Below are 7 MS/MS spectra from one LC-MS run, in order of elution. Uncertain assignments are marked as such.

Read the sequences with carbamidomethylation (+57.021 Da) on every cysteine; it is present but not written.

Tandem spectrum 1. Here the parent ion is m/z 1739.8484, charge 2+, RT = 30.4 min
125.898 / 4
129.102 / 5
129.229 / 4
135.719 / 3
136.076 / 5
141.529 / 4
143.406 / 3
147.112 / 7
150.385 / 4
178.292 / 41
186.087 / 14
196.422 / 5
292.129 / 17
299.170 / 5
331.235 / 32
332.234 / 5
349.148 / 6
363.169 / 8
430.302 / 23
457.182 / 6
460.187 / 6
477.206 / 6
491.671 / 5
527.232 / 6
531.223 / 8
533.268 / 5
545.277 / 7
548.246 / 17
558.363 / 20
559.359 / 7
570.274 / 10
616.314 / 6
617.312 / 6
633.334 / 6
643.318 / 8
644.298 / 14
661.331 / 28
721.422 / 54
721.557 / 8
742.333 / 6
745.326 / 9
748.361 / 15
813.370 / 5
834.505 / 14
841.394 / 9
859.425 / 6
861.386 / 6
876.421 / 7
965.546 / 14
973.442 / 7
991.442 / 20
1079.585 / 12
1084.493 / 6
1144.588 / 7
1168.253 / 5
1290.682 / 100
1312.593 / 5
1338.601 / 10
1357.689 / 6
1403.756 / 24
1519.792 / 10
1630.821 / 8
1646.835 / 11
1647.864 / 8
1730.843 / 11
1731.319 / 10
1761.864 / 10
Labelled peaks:
y1+ +K 147.112
y3+ +AI 331.235
y4+ +V 430.302
y5+ +Q 558.363
y6+ +Y 721.422
y7+ +I 834.505
y8+ +M 965.546
y9+ +N 1079.585
y11+ +PN 1290.682
y12+ +L 1403.756
y14+ +QD 1646.835
y15+ +D 1761.864
b2+ +GQ 186.087
b3+ +Y 349.148
b4+ +Q 477.206
b5+ +A 548.246
b6+ +L 661.331
b7+ +S 748.361
b8+ +Q 876.421
b9+ +D 991.442
y1-H2O+ 129.102
b4-NH3+ 460.187
b5-NH3+ 531.223
b6-H2O+ 643.318
b6-NH3+ 644.298
b9-H2O+ 973.442
a6+ 633.334
precursor-NH3++ 1730.843
QY internal 292.129
QVA internal 299.170
PNNM internal 457.182
imm Y 136.076
Proposed sequence: GQYQALSQDPNSLSNLDQDLPNNMIYQVAIK picked at isotope +1 [unlikely]; alternatively GQYQALSQDPNSLSN(+0.98)LDQDLPNNMIYQVAIK [unlikely]; alternatively GQYQALSQDPN(+0.98)SLSNLDQDLPNNMIYQVAIK [unlikely]
The extra dalton could be deamidation or an isotope peak.

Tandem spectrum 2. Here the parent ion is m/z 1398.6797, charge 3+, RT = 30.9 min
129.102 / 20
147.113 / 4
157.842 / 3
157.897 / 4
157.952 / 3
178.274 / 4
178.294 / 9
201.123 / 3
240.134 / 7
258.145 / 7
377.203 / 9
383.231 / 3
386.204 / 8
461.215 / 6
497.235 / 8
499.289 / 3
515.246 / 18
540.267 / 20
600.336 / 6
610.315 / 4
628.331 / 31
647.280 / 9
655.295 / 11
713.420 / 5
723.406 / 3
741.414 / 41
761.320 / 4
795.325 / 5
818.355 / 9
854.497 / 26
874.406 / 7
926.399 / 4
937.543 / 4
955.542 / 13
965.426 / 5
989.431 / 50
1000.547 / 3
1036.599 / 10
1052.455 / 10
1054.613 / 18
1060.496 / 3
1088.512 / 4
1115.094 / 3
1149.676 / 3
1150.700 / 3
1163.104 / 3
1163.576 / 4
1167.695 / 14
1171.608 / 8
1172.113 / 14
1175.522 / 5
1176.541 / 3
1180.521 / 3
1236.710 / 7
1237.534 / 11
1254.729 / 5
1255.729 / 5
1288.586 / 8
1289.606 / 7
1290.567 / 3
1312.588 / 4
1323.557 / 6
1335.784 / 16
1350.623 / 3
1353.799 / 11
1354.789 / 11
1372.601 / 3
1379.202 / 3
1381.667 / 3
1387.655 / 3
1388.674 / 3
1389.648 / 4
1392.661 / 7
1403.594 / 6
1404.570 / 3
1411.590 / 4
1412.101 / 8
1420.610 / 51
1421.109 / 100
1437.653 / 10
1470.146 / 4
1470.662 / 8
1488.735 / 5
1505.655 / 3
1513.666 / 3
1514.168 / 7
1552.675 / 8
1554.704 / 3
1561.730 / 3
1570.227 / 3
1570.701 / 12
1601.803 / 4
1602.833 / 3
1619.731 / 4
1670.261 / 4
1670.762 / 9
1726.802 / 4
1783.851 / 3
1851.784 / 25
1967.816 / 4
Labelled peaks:
y1+ +K 147.113
y3+ +TE 377.203
y4+ +Y 540.267
y5+ +D 655.295
y6+ +Y 818.355
y7+ +F 965.426
y8+ +S 1052.455
y9+ +Q 1180.521
y10+ +G 1237.534
y11+ +L 1350.623
y12+ +S 1437.653
y13+ +D 1552.675
y16+ +PSD 1851.784
y16++ 926.399
y23++ 1323.557
y25++ +PP 1420.610
y26++ +V 1470.146
y27++ +S 1513.666
y29++ +VL 1619.731
y30++ +T 1670.261
y31++ +L 1726.802
b4+ 386.204
b5+ +E 515.246
b6+ +L 628.331
b7+ +I 741.414
b8+ +L 854.497
b9+ +T 955.542
b10+ +V 1054.613
b11+ +L 1167.695
b12+ +S 1254.729
b13+ +V 1353.799
b19++ 1000.547
b22++ +NLD 1171.608
y1-H2O+ 129.102
y2-H2O+ 258.145
y25-NH3++ 1412.101
b5-H2O+ 497.235
b6-H2O+ 610.315
b7-H2O+ 723.406
b9-H2O+ 937.543
b10-H2O+ 1036.599
b11-H2O+ 1149.676
b12-H2O+ 1236.710
b13-H2O+ 1335.784
b22-NH3++ 1163.104
a6+ 600.336
a7+ 713.420
precursor-NH3+++ 1392.661
TV internal 201.123
PPHE internal 461.215
PPHEAD internal 647.280
b22++ M+1 1172.113
b12+ M+1 1255.729
y25++ M+1 1421.109
y27++ M+1 1514.168
y30++ M+1 1670.762
Proposed sequence: AGEKELILTVLSVPPHEADNLDPSDDSLGQSFYDYTEK picked at isotope +1 [confident]
Intensity explained: 73%

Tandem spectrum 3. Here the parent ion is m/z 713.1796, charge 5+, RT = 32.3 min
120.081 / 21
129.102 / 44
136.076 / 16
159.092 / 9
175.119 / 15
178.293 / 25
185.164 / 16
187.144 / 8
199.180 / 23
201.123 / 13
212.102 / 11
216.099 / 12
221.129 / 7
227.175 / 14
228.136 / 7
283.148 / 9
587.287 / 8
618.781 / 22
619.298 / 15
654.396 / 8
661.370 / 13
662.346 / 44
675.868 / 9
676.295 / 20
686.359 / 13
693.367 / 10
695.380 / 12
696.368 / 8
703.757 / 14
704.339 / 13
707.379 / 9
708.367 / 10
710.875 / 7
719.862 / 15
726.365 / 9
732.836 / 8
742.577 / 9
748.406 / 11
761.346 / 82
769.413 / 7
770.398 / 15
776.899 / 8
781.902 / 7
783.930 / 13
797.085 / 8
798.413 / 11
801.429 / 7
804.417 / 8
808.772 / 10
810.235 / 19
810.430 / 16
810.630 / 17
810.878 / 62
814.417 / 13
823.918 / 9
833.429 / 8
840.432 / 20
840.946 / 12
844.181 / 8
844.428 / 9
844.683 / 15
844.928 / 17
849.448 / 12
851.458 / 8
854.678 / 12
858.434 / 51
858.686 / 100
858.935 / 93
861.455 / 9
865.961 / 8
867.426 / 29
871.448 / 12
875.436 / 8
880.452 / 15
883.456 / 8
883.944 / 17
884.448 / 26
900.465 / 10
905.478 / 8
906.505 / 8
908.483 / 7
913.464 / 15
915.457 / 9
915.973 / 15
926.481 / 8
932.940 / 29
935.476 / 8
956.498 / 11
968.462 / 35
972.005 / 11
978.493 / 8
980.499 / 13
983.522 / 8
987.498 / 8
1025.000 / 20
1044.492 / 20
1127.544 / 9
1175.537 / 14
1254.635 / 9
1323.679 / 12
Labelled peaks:
y1+ +R 175.119
y9+ 1127.544
y11+ +PV 1323.679
y11++ 662.346
y12++ +D 719.862
y14++ +QL 840.432
y15++ +S 883.944
b6+ 587.287
b7+ +V 686.359
b16++ 840.946
y15-NH3++ 875.436
y15++ M+1 884.448
Proposed sequence: AAMEALVVEVSKQPNIISQLDPVNEHMLNTIR picked at isotope +2 [probable]
Intensity explained: 12%

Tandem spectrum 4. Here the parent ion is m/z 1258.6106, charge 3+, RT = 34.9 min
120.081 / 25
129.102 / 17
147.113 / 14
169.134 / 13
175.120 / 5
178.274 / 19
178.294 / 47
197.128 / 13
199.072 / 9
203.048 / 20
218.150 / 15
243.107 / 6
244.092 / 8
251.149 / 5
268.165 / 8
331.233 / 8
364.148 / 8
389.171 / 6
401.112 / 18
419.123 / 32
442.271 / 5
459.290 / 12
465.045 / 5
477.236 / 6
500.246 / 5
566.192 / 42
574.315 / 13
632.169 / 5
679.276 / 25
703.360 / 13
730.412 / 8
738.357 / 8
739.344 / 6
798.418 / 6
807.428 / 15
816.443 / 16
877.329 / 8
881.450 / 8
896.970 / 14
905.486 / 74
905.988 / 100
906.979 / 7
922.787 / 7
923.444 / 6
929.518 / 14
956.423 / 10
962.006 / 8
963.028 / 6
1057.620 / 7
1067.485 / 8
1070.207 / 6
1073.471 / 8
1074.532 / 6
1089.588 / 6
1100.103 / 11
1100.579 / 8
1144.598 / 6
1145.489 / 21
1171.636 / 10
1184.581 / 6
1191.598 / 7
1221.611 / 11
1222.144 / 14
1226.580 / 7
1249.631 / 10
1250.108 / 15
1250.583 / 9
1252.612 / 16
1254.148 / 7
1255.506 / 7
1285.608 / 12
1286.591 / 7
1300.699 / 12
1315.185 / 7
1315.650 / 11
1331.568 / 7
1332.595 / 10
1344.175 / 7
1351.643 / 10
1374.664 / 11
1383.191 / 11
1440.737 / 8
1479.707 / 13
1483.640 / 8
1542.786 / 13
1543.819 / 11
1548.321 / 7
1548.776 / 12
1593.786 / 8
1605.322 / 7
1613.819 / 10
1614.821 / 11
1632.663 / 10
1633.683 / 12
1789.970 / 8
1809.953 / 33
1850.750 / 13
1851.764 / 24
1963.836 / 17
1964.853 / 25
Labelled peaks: -
Proposed sequence: unassigned

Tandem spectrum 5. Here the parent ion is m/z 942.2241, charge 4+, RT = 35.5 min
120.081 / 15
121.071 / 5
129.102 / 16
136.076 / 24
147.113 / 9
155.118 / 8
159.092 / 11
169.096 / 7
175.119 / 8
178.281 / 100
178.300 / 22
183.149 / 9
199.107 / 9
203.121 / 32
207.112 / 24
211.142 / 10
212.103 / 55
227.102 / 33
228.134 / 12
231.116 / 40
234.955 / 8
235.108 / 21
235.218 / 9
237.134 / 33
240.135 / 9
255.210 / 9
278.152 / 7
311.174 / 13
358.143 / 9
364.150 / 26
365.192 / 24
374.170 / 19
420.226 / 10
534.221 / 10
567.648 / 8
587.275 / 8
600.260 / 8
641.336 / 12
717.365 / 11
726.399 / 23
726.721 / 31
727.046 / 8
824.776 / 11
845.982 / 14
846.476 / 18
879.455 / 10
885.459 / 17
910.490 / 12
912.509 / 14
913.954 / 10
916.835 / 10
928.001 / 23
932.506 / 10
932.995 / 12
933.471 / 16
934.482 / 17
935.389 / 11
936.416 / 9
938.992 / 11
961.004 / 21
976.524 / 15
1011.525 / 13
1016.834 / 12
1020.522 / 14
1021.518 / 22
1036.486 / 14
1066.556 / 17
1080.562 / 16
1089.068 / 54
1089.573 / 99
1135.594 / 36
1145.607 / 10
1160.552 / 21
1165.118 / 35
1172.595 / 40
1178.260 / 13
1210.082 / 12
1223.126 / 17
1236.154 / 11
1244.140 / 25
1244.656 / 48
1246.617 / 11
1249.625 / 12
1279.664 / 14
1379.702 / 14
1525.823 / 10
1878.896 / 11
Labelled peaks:
y1+ +K 147.113
y3+ +SW 420.226
y8+ 1011.525
y14++ 845.982
y15++ +E 910.490
y18++ +PEM 1089.068
y18+++ 726.399
y21++ +PNV 1244.140
y26+++ 1016.834
b2+ +VM 231.116
b6+ 717.365
y1-H2O+ 129.102
y18-NH3++ 1080.562
a2+ 203.121
imm F 120.081
imm Y 136.076
imm W 159.092
y14++ M+1 846.476
y18++ M+1 1089.573
Proposed sequence: VMLPEFPEDGYPNVPEMEPLKEVLNNHILSWK picked at isotope +1 [probable]
Intensity explained: 28%

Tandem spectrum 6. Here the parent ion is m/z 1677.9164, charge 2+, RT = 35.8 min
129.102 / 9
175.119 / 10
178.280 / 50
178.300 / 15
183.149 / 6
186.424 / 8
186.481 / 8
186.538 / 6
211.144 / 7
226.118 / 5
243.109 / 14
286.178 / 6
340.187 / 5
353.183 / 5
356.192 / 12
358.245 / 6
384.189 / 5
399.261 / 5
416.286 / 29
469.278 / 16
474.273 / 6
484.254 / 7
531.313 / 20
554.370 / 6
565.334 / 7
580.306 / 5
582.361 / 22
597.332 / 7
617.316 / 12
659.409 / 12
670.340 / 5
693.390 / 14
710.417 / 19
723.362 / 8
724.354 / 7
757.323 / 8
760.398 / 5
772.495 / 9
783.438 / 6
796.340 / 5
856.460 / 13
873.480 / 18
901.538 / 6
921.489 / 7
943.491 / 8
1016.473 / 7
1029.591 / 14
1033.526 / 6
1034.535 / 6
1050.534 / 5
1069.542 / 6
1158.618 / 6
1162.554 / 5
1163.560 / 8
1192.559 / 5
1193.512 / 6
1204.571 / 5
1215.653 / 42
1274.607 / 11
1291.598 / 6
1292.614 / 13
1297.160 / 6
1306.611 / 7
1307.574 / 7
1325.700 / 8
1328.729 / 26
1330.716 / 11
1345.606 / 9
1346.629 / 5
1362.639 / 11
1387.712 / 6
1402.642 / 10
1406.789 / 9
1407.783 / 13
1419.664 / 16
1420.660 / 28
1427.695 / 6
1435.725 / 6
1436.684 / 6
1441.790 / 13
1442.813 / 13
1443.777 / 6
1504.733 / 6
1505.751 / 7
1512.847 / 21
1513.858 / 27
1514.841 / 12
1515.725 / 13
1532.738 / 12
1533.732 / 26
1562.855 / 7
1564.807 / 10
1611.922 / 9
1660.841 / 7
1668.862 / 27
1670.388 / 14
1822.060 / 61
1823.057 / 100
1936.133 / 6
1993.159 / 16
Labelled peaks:
y4+ 416.286
y5+ +D 531.313
y6+ +K 659.409
y7+ +L 772.495
y8+ +E 901.538
y9+ +Q 1029.591
y10+ +E 1158.618
y11+ +G 1215.653
y12+ +I 1328.729
y14+ +AI 1512.847
y15+ +V 1611.922
y17+ +PL 1822.060
b4+ 469.278
b5+ +L 582.361
b6+ +Q 710.417
b7+ +Y 873.480
b8+ +C 1033.526
b9+ +E 1162.554
b10+ +E 1291.598
b11+ +A 1362.639
b12+ +G 1419.664
b13+ +I 1532.738
y1-H2O+ 129.102
y4-NH3+ 399.261
b5-NH3+ 565.334
b6-NH3+ 693.390
b7-NH3+ 856.460
b8-NH3+ 1016.473
b11-NH3+ 1345.606
b12-NH3+ 1402.642
b13-NH3+ 1515.725
precursor-NH3++ 1668.862
IP-CO internal 183.149
IP internal 211.144
NQ internal 243.109
LNQ internal 356.192
NQLQ internal 484.254
b8+ M+1 1034.535
b9+ M+1 1163.560
b12+ M+1 1420.660
y14+ M+1 1513.858
b13+ M+1 1533.732
y17+ M+1 1823.057
Proposed sequence: LLNQLQYCEEAGIPLVAIIGEQELKDGVIK picked at isotope +1 [probable]
Intensity explained: 61%

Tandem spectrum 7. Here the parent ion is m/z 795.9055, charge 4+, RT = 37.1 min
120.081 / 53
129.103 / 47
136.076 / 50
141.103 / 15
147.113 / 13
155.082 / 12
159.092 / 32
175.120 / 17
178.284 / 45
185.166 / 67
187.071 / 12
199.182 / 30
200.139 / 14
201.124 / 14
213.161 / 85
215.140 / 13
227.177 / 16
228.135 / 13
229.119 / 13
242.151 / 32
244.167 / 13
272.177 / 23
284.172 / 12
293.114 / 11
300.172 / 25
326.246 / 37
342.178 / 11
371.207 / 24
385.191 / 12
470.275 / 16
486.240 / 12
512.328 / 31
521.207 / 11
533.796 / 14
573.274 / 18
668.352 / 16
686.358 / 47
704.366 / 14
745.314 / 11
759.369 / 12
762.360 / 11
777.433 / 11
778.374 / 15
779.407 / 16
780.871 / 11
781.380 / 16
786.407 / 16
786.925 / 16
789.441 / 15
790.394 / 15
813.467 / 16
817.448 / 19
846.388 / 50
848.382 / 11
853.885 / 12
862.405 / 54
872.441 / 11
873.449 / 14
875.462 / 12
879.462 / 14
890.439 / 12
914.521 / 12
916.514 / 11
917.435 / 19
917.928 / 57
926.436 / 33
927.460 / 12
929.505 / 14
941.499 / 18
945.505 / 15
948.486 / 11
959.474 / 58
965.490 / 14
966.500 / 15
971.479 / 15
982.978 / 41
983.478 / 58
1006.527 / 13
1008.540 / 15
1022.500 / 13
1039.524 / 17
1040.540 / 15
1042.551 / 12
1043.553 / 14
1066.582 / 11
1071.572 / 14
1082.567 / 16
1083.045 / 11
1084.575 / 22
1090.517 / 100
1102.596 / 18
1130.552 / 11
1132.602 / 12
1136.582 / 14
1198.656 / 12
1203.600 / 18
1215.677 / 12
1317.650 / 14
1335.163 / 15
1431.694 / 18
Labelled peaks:
y1+ +K 147.113
y2+ +H 284.172
y3+ +S 371.207
y4+ +V 470.275
y6+ +TD 686.358
y7+ +C 846.388
y8+ +L 959.474
y9+ +M 1090.517
y10+ +I 1203.600
y11+ +N 1317.650
y12+ +N 1431.694
y13++ +E 780.871
y14++ +Y 862.405
y15++ +Q 926.436
y16++ +L 982.978
y17++ +I 1039.524
y18++ +S 1083.045
b2+ +LV 213.161
b3+ +I 326.246
b4+ +W 512.328
b7+ +PGF 813.467
b8+ +T 914.521
b10+ +TS 1102.596
b11+ +I 1215.677
y1-H2O+ 129.103
y6-H2O+ 668.352
y14-NH3++ 853.885
y15-H2O++ 917.435
y15-NH3++ 917.928
b10-H2O+ 1084.575
a2+ 185.166
PG internal 155.082
IL-CO internal 199.182
SI internal 201.124
IL internal 227.177
NI internal 228.135
LQ internal 242.151
IW-CO internal 272.177
IW internal 300.172
NNI internal 342.178
YENN internal 521.207
imm F 120.081
imm Y 136.076
imm W 159.092
y13++ M+1 781.380
y16++ M+1 983.478
Proposed sequence: LVIWPGFTTSILQYENNIMLCTDVSHK picked at isotope +1 [confident]
Intensity explained: 64%

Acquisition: The sample was prepared from Mus musculus. Adult mouse testis lysate in nondenaturing buffer; IP with anti-SMG6, anti-SMG7 or rabbit IgG on Dynabeads Protein G; washed; nanoLC (C18, 30 min gradient) Orbitrap MS with HCD data-dependent acquisition. Sample conditions: material: chromatoid body from testis; genotype: Smg6 germ-cell conditional knockout (Ngn3-Cre); extract: DDX4 immunoprecipitation (chromatoid body isolation). Protease for the digest: trypsin. Acquired on LTQ Orbitrap Elite with HCD.